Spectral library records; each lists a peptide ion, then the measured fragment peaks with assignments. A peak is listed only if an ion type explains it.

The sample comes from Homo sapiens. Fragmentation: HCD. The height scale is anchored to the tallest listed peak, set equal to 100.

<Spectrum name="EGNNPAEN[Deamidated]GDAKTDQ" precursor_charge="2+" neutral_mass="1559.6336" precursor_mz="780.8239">
<productMz>141.103 147.076 169.061 169.098 172.072 200.140 229.095 262.103 283.104 288.083 298.139 301.115 359.121 387.164 397.147 398.132 413.168 415.158 473.238 491.246 494.199 495.184 562.284 564.745 566.219 573.750 585.219 716.326 734.332 831.350 832.338 849.360 960.392 978.401 1049.436 1128.485 1146.488</productMz>
<height>23 41 28 25 14 16 17 16 54 24 40 38 20 11 46 32 15 26 12 60 14 27 66 22 42 33 33 16 65 20 21 100 32 44 41 20 88</height>
<assignment>"int. PA-CO" "y1+" "b2-H2O+" "int. PA" "int. GN" "int. AK" "int. NN" "y2+" "b3-H2O+" "int. N[Deamidated]GD" "int. PAE" "b3+" "int. N[Deamidated]GDA" "a4+" "b4-H2O+" "b4-NH3+" "int. PAEN[Deamidated]" "b4+" "y4-H2O+" "y4+" "b5-H2O+" "b5-NH3+" "y5+" "y11-H2O++" "b6-NH3+" "y11++" "int. PAEN[Deamidated]GD" "y7-H2O+" "y7+" "y8-H2O+" "y8-NH3+" "y8+" "y9-H2O+" "y9+" "y10+" "y11-H2O+" "y11+"</assignment>
</Spectrum>
Confidence: confident, 99%

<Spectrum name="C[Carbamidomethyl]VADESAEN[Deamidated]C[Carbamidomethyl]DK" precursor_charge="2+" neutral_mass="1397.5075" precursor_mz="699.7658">
<productMz>102.055 129.102 133.043 147.113 159.076 187.072 232.111 245.077 260.106 262.139 316.115 331.144 422.170 446.170 519.187 537.196 575.212 648.228 666.236 690.757 737.273 824.308 935.340 953.352 1068.381 1121.407 1139.416</productMz>
<height>3 4 6 4 2 5 100 5 43 5 2 12 20 5 2 18 3 2 8 3 12 20 2 14 23 5 77</height>
<assignment>"E immonium" "y1-H2O+" "a1+" "y1+" "int. SA" "int. AD" "a2+" "int. DE" "b2+" "y2+" "int. ADE" "b3+" "y3+" "b4+" "y4-H2O+" "y4+" "b5+" "y5-H2O+" "y5+" "precursor-H2O++" "y6+" "y7+" "y8-H2O+" "y8+" "y9+" "y10-H2O+" "y10+"</assignment>
</Spectrum>
Confidence: confident, 99%

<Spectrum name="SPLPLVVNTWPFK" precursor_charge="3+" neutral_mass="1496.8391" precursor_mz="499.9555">
<productMz>120.081 129.102 130.086 147.113 157.097 159.092 185.092 280.165 294.181 297.156 298.176 310.212 315.164 391.234 395.230 480.318 508.313 577.313 607.379 678.359 774.396 775.375 792.400 891.473 973.513</productMz>
<height>17 16 14 25 18 40 25 18 28 7 28 22 6 100 16 14 27 13 19 6 6 9 17 7 5</height>
<assignment>"F immonium" "y1-H2O+" "y1-NH3+" "y1+" "a2+" "W immonium" "b2+" "b3-H2O+" "y2+" "int. VNT-H2O" "b3+" "int. PLV" "int. VNT" "y3+" "b4+" "a5+" "b5+" "y4+" "b6+" "y5+" "y6-H2O+" "y6-NH3+" "y6+" "y7+" "y8-NH3+"</assignment>
</Spectrum>
Confidence: confident, 99%